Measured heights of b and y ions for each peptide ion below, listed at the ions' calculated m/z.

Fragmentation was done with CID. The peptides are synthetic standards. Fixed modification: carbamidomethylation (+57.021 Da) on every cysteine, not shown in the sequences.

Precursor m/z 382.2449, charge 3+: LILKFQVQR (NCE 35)
[
mz:677.373 | abundance:20 | assignment:y5
mz:516.322 | abundance:70 | assignment:y8(2+)
mz:459.780 | abundance:1000 | assignment:y7(2+)
mz:403.238 | abundance:30 | assignment:y6(2+)
mz:227.175 | abundance:120 | assignment:b2
]

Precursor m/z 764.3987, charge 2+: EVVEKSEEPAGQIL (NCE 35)
[
mz:1299.679 | abundance:50 | assignment:y12
mz:1283.611 | abundance:190 | assignment:b12
mz:1200.611 | abundance:70 | assignment:y11
mz:1155.553 | abundance:60 | assignment:b11
mz:1098.531 | abundance:150 | assignment:b10
mz:1071.568 | abundance:80 | assignment:y10
mz:1027.494 | abundance:30 | assignment:b9
mz:943.473 | abundance:100 | assignment:y9
mz:930.441 | abundance:790 | assignment:b8
mz:856.441 | abundance:40 | assignment:y8
mz:801.399 | abundance:170 | assignment:b7
mz:727.398 | abundance:220 | assignment:y7
mz:699.877 | abundance:490 | assignment:y13(2+)
mz:698.851 | abundance:1000 | assignment:b13(2+)
mz:672.356 | abundance:90 | assignment:b6
mz:650.343 | abundance:120 | assignment:y12(2+)
mz:642.309 | abundance:480 | assignment:b12(2+)
mz:600.809 | abundance:30 | assignment:y11(2+)
mz:598.356 | abundance:920 | assignment:y6
mz:585.324 | abundance:80 | assignment:b5
mz:578.280 | abundance:50 | assignment:b11(2+)
mz:549.769 | abundance:30 | assignment:b10(2+)
mz:536.288 | abundance:40 | assignment:y10(2+)
mz:514.251 | abundance:20 | assignment:b9(2+)
mz:501.303 | abundance:20 | assignment:y5
mz:465.724 | abundance:10 | assignment:b8(2+)
mz:457.229 | abundance:40 | assignment:b4
mz:430.266 | abundance:40 | assignment:y4
mz:373.245 | abundance:20 | assignment:y3
mz:328.187 | abundance:30 | assignment:b3
mz:245.186 | abundance:50 | assignment:y2
mz:229.118 | abundance:40 | assignment:b2
]

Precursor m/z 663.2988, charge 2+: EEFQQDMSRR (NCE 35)
[
mz:1151.479 | abundance:180 | assignment:b9
mz:792.378 | abundance:10 | assignment:y6
mz:777.305 | abundance:140 | assignment:b6
mz:598.777 | abundance:580 | assignment:y9(2+)
mz:549.293 | abundance:740 | assignment:y4
mz:534.219 | abundance:1000 | assignment:b4
mz:460.722 | abundance:40 | assignment:y7(2+)
mz:418.252 | abundance:20 | assignment:y3
mz:406.161 | abundance:20 | assignment:b3
mz:396.693 | abundance:20 | assignment:y6(2+)
mz:259.092 | abundance:60 | assignment:b2
]

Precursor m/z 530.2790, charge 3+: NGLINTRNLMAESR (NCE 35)
[
mz:996.559 | abundance:10 | assignment:b9
mz:883.474 | abundance:10 | assignment:b8
mz:820.398 | abundance:30 | assignment:y7
mz:737.893 | abundance:60 | assignment:y13(2+)
mz:709.383 | abundance:250 | assignment:y12(2+)
mz:707.859 | abundance:30 | assignment:b13(2+)
mz:706.355 | abundance:30 | assignment:y6
mz:664.343 | abundance:50 | assignment:b12(2+)
mz:652.841 | abundance:1000 | assignment:y11(2+)
mz:613.330 | abundance:20 | assignment:b6
mz:599.822 | abundance:30 | assignment:b11(2+)
mz:596.299 | abundance:440 | assignment:y10(2+)
mz:593.271 | abundance:260 | assignment:y5
mz:564.303 | abundance:110 | assignment:b10(2+)
mz:539.277 | abundance:160 | assignment:y9(2+)
mz:512.283 | abundance:230 | assignment:b5
mz:498.783 | abundance:470 | assignment:b9(2+)
mz:488.753 | abundance:30 | assignment:y8(2+)
mz:462.231 | abundance:310 | assignment:y4
mz:442.241 | abundance:50 | assignment:b8(2+)
mz:410.703 | abundance:10 | assignment:y7(2+)
mz:398.240 | abundance:120 | assignment:b4
mz:391.194 | abundance:80 | assignment:y3
mz:385.219 | abundance:20 | assignment:b7(2+)
mz:353.681 | abundance:20 | assignment:y6(2+)
mz:297.139 | abundance:30 | assignment:y5(2+)
mz:285.156 | abundance:380 | assignment:b3
mz:262.151 | abundance:50 | assignment:y2
mz:175.119 | abundance:40 | assignment:y1
mz:172.072 | abundance:30 | assignment:b2
]

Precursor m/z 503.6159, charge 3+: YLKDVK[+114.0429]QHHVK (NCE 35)
[
mz:989.564 | abundance:20 | assignment:y7
mz:861.483 | abundance:20 | assignment:b6
mz:681.867 | abundance:830 | assignment:b10(2+)
mz:673.389 | abundance:410 | assignment:y10(2+)
mz:648.358 | abundance:70 | assignment:y5
mz:632.333 | abundance:430 | assignment:b9(2+)
mz:619.345 | abundance:90 | assignment:b5
mz:616.847 | abundance:1000 | assignment:y9(2+)
mz:563.804 | abundance:110 | assignment:b8(2+)
mz:552.799 | abundance:370 | assignment:y8(2+)
mz:520.299 | abundance:240 | assignment:y4
mz:495.274 | abundance:330 | assignment:b7(2+)
mz:445.751 | abundance:70 | assignment:y6(2+)
mz:431.245 | abundance:50 | assignment:b6(2+)
mz:405.250 | abundance:40 | assignment:b3
mz:383.240 | abundance:90 | assignment:y3
mz:277.155 | abundance:120 | assignment:b2
mz:260.642 | abundance:10 | assignment:b4(2+)
mz:246.181 | abundance:70 | assignment:y2
mz:147.113 | abundance:20 | assignment:y1
]

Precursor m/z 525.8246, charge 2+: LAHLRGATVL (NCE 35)
[
mz:937.558 | abundance:10 | assignment:y9
mz:919.547 | abundance:80 | assignment:b9
mz:866.521 | abundance:40 | assignment:y8
mz:820.479 | abundance:150 | assignment:b8
mz:729.462 | abundance:140 | assignment:y7
mz:719.431 | abundance:100 | assignment:b7
mz:616.378 | abundance:90 | assignment:y6
mz:591.373 | abundance:60 | assignment:b5
mz:469.283 | abundance:140 | assignment:y9(2+)
mz:460.277 | abundance:1000 | assignment:y5
mz:435.271 | abundance:40 | assignment:b4
mz:433.764 | abundance:840 | assignment:y8(2+)
mz:410.743 | abundance:390 | assignment:b8(2+)
mz:360.219 | abundance:30 | assignment:b7(2+)
mz:332.218 | abundance:20 | assignment:y3
mz:322.187 | abundance:70 | assignment:b3
mz:231.170 | abundance:40 | assignment:y2
]

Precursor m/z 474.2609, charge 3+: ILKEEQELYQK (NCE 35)
[
mz:1066.505 | abundance:20 | assignment:y8
mz:983.541 | abundance:10 | assignment:b8
mz:870.457 | abundance:40 | assignment:b7
mz:741.414 | abundance:20 | assignment:b6
mz:680.361 | abundance:120 | assignment:y5
mz:654.346 | abundance:1000 | assignment:y10(2+)
mz:637.835 | abundance:20 | assignment:b10(2+)
mz:613.356 | abundance:20 | assignment:b5
mz:597.804 | abundance:960 | assignment:y9(2+)
mz:573.806 | abundance:20 | assignment:b9(2+)
mz:551.319 | abundance:150 | assignment:y4
mz:492.274 | abundance:30 | assignment:b8(2+)
mz:438.235 | abundance:170 | assignment:y3
mz:435.732 | abundance:60 | assignment:b7(2+)
mz:404.714 | abundance:20 | assignment:y6(2+)
mz:371.211 | abundance:50 | assignment:b6(2+)
mz:276.163 | abundance:20 | assignment:y4(2+)
mz:275.171 | abundance:10 | assignment:y2
mz:227.175 | abundance:110 | assignment:b2
]

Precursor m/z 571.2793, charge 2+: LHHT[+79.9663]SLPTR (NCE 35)
[
mz:967.440 | abundance:40 | assignment:b8
mz:891.408 | abundance:600 | assignment:y7
mz:866.392 | abundance:90 | assignment:b7
mz:769.339 | abundance:310 | assignment:b6
mz:754.349 | abundance:200 | assignment:y6
mz:656.255 | abundance:370 | assignment:b5
mz:514.737 | abundance:750 | assignment:y8(2+)
mz:486.303 | abundance:350 | assignment:y4
mz:484.223 | abundance:100 | assignment:b8(2+)
mz:446.208 | abundance:290 | assignment:y7(2+)
mz:433.700 | abundance:90 | assignment:b7(2+)
mz:388.209 | abundance:240 | assignment:b3
mz:385.173 | abundance:50 | assignment:b6(2+)
mz:373.219 | abundance:720 | assignment:y3
mz:287.171 | abundance:10 | assignment:y5(2+)
mz:276.167 | abundance:80 | assignment:y2
mz:251.150 | abundance:1000 | assignment:b2
mz:243.655 | abundance:100 | assignment:y4(2+)
mz:175.119 | abundance:90 | assignment:y1
]

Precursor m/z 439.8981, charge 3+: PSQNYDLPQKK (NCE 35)
[
mz:1005.536 | abundance:10 | assignment:y8
mz:818.368 | abundance:40 | assignment:b7
mz:728.430 | abundance:80 | assignment:y6
mz:705.284 | abundance:830 | assignment:b6
mz:613.403 | abundance:130 | assignment:y5
mz:610.817 | abundance:800 | assignment:y10(2+)
mz:590.257 | abundance:50 | assignment:b5
mz:586.291 | abundance:10 | assignment:b10(2+)
mz:567.301 | abundance:170 | assignment:y9(2+)
mz:503.272 | abundance:60 | assignment:y8(2+)
mz:500.319 | abundance:770 | assignment:y4
mz:427.194 | abundance:140 | assignment:b4
mz:403.266 | abundance:40 | assignment:y3
mz:364.719 | abundance:30 | assignment:y6(2+)
mz:313.151 | abundance:20 | assignment:b3
mz:307.205 | abundance:1000 | assignment:y5(2+)
mz:275.208 | abundance:20 | assignment:y2
mz:250.663 | abundance:230 | assignment:y4(2+)
mz:185.092 | abundance:40 | assignment:b2
mz:147.113 | abundance:20 | assignment:y1
]

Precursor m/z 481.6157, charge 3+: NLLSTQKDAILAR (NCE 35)
[
mz:971.516 | abundance:20 | assignment:b9
mz:664.898 | abundance:20 | assignment:y12(2+)
mz:658.388 | abundance:20 | assignment:y6
mz:608.356 | abundance:1000 | assignment:y11(2+)
mz:599.346 | abundance:80 | assignment:b11(2+)
mz:551.814 | abundance:170 | assignment:y10(2+)
mz:543.361 | abundance:120 | assignment:y5
mz:529.298 | abundance:20 | assignment:b5
mz:508.298 | abundance:40 | assignment:y9(2+)
mz:472.324 | abundance:110 | assignment:y4
mz:457.775 | abundance:10 | assignment:y8(2+)
mz:450.743 | abundance:20 | assignment:b8(2+)
mz:428.250 | abundance:10 | assignment:b4
mz:393.745 | abundance:20 | assignment:y7(2+)
mz:359.240 | abundance:130 | assignment:y3
mz:341.218 | abundance:70 | assignment:b3
mz:246.156 | abundance:30 | assignment:y2
mz:236.666 | abundance:10 | assignment:y4(2+)
mz:228.134 | abundance:100 | assignment:b2
]

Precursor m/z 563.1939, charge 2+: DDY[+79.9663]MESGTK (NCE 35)
[
mz:979.275 | abundance:90 | assignment:b8
mz:895.327 | abundance:860 | assignment:y7
mz:878.227 | abundance:40 | assignment:b7
mz:821.206 | abundance:60 | assignment:b6
mz:734.174 | abundance:250 | assignment:b5
mz:652.297 | abundance:870 | assignment:y6
mz:605.131 | abundance:100 | assignment:b4
mz:521.257 | abundance:590 | assignment:y5
mz:505.680 | abundance:400 | assignment:y8(2+)
mz:474.091 | abundance:770 | assignment:b3
mz:448.167 | abundance:40 | assignment:y7(2+)
mz:392.214 | abundance:1000 | assignment:y4
mz:305.182 | abundance:230 | assignment:y3
mz:261.132 | abundance:20 | assignment:y5(2+)
mz:248.160 | abundance:60 | assignment:y2
mz:231.061 | abundance:310 | assignment:b2
]

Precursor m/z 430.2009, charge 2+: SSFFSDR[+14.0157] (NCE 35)
[
mz:772.362 | abundance:10 | assignment:y6
mz:685.330 | abundance:750 | assignment:y5
mz:671.267 | abundance:30 | assignment:b6
mz:556.240 | abundance:50 | assignment:b5
mz:538.262 | abundance:870 | assignment:y4
mz:469.208 | abundance:140 | assignment:b4
mz:391.194 | abundance:430 | assignment:y3
mz:386.685 | abundance:40 | assignment:y6(2+)
mz:343.169 | abundance:1000 | assignment:y5(2+)
mz:322.140 | abundance:150 | assignment:b3
mz:304.162 | abundance:590 | assignment:y2
mz:189.135 | abundance:70 | assignment:y1
mz:175.071 | abundance:250 | assignment:b2
]